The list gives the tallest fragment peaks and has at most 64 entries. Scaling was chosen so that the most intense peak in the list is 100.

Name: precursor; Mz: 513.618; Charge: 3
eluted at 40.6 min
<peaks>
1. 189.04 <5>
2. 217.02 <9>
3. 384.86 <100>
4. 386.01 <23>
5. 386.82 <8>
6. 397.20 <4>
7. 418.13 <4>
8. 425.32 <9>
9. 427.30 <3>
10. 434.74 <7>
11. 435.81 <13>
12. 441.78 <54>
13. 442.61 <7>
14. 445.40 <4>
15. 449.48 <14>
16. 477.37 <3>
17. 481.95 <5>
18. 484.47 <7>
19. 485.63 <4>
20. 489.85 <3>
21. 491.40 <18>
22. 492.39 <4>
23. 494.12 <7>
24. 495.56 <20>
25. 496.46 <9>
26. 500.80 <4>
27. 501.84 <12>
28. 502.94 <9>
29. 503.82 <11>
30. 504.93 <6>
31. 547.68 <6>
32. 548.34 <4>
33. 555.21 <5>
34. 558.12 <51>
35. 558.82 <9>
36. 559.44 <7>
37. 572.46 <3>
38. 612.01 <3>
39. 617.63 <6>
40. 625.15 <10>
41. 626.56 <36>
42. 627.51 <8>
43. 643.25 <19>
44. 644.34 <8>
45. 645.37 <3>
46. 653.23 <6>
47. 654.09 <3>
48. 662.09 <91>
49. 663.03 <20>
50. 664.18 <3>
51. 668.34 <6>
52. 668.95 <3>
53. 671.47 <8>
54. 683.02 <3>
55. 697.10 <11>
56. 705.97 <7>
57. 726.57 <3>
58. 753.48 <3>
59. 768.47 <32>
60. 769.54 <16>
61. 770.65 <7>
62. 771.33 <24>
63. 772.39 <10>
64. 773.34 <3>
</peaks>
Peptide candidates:
1. SEAHSMKPIIQIGK 99%
Share of listed intensity explained: 64%
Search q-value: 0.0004
Observed mass: 1537.832 Da
Peak annotations: a2 = 189.04 | b2 = 217.02 | y7++ = 384.86 | b4 = 425.32 | b8++ = 434.74 | y12+++ = 441.78 | y4 = 445.40 | b9++ = 491.40 | y10++ or y5 = 558.12 | b6-H2O = 625.15 | y11++ = 626.56 | b6 = 643.25 | b6 13C = 644.34 | y12++ = 662.09 | y6 = 671.47 | b13++ = 697.10 | y13++ = 726.57 | y7 = 768.47 | y7 13C = 769.54 | b7 = 771.33 | b7 13C = 772.39

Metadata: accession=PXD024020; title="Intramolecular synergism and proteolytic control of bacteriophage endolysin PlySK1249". Species listed for the study: Streptococcus agalactiae FSL S3-026 and Streptococcus dysgalactiae subsp. equisimilis SK1249. Proteins were digested with trypsin. The fragment scans are low resolution (about ±0.5 m/z).